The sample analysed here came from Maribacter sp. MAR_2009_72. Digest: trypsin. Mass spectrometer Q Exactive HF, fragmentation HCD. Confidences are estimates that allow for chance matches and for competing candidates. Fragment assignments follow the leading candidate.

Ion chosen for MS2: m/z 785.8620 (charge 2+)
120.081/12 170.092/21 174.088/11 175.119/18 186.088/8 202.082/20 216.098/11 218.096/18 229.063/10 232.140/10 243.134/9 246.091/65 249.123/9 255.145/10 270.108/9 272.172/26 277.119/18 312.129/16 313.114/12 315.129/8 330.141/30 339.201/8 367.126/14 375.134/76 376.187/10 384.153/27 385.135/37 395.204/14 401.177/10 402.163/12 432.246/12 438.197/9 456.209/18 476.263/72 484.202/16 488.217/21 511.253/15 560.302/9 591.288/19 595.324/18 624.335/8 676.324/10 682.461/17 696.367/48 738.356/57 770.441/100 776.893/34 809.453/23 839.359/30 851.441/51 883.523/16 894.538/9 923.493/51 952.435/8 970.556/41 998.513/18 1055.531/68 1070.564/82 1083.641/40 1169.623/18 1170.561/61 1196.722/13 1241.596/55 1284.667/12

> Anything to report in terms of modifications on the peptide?
No modifications to list.

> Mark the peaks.
- 120.081: F immonium
- 174.088: a_2
- 175.119: y_1
- 202.082: b_2
- 255.145: y_2-NH3
- 272.172: y_2
- 312.129: b_3-H2O
- 313.114: b_3-NH3
- 315.129: internal-QAD
- 330.141: b_3
- 376.187: internal-IFD
- 384.153: b_4-NH3
- 401.177: b_4
- 476.263: y_4
- 591.288: y_5
- 676.324: y_12-H2O 2+
- 738.356: y_6
- 851.441: y_7
- 998.513: y_8
- 1055.531: y_9
- 1170.561: y_10
- 1241.596: y_11

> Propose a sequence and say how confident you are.
NSQADGFIFDGFPR (prob. 90%)
Probably mixed in: QGTDVFNITSLYGR/2 at m/z 785.90, with b_2 186.088, y_2 232.140, y_3 395.204, b_4 402.163, y_5 595.324, y_6 696.367, y_7 809.453, y_8 923.493, y_9 1070.564, y_11 1284.667